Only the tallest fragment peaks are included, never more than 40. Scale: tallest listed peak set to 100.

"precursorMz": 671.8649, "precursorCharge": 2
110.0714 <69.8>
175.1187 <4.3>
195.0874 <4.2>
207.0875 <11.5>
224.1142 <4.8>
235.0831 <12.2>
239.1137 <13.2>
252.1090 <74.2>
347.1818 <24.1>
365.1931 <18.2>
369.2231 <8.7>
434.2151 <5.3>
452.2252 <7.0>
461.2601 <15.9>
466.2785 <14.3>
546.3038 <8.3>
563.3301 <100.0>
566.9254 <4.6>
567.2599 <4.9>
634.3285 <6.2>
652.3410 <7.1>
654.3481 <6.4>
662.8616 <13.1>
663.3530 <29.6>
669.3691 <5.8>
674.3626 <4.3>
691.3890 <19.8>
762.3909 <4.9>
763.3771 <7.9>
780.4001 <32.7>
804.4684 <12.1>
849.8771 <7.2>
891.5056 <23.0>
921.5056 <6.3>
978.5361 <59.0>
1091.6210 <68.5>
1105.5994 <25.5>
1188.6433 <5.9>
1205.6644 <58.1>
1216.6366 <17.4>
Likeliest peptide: HNLSSLQPPPPR (99%)
Modifications: none
Theoretical neutral mass: 1341.7153 Da
Mass error: -0.1 ppm
Cleavages seen: 10 of 11
Precursor neutral mass: 1341.715 Da
Peaks accounted for:
110.0714 <69.8> (immonium H)
175.1187 <4.3> (y1)
195.0874 <4.2> (?)
207.0875 <11.5> (?)
224.1142 <4.8> (a2)
235.0831 <12.2> (b2-NH3)
239.1137 <13.2> (?)
252.1090 <74.2> (b2)
347.1818 <24.1> (b3-H2O)
365.1931 <18.2> (b3)
369.2231 <8.7> (y3)
434.2151 <5.3> (b4-H2O)
452.2252 <7.0> (b4)
461.2601 <15.9> (?)
466.2785 <14.3> (y4)
546.3038 <8.3> (?)
563.3301 <100.0> (y5)
566.9254 <4.6> (?)
567.2599 <4.9> (?)
634.3285 <6.2> (b6-H2O)
652.3410 <7.1> (b6)
654.3481 <6.4> (?)
662.8616 <13.1> (parent-H2O^2+)
663.3530 <29.6> (parent-NH3^2+)
669.3691 <5.8> (?)
674.3626 <4.3> (y6-NH3)
691.3890 <19.8> (y6)
762.3909 <4.9> (b7-H2O)
763.3771 <7.9> (b7-NH3)
780.4001 <32.7> (b7)
804.4684 <12.1> (y7)
849.8771 <7.2> (?)
891.5056 <23.0> (y8)
921.5056 <6.3> (?)
978.5361 <59.0> (y9)
1091.6210 <68.5> (y10)
1105.5994 <25.5> (?)
1188.6433 <5.9> (y11-NH3)
1205.6644 <58.1> (y11)
1216.6366 <17.4> (?)

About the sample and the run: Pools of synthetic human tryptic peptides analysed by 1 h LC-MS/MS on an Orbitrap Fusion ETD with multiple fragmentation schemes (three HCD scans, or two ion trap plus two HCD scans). Recorded for this sample: run type: standard. Fragmentation type: HCD. No biological sample was used; the peptides were synthesised.